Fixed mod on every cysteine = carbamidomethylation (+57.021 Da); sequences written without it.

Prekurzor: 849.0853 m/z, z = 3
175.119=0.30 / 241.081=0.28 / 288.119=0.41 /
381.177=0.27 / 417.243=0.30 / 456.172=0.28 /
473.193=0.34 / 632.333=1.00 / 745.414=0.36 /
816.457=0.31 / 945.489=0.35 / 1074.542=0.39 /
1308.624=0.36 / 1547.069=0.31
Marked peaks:
y5 632.333
b3 288.119
y9 1074.542
y6 745.414
y11 1308.624
y8 945.489
b5 473.193
y7 816.457
y1 175.119
y3 417.243
b5-17 456.172
int. PPAD 381.177
Hits:
1. TDAANPPADISALSFEEALSQLER 90%
Bond coverage: 10 of 23 | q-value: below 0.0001 | Residues the ladder does not order: T1-A3, A4-N5, P6-L13, S14-F15, S20-Q21, L22-E23

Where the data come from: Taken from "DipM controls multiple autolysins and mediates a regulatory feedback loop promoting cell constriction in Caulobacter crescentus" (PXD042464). The sample was sourced from Caulobacter vibrioides. Sample details: strain: NA1000 derivative; material: cells; extract: anti-FLAG co-immunoprecipitation after formaldehyde crosslinking. Protease: trypsin. The mass spectrometer used was Q Exactive Plus, with HCD as the fragmentation method.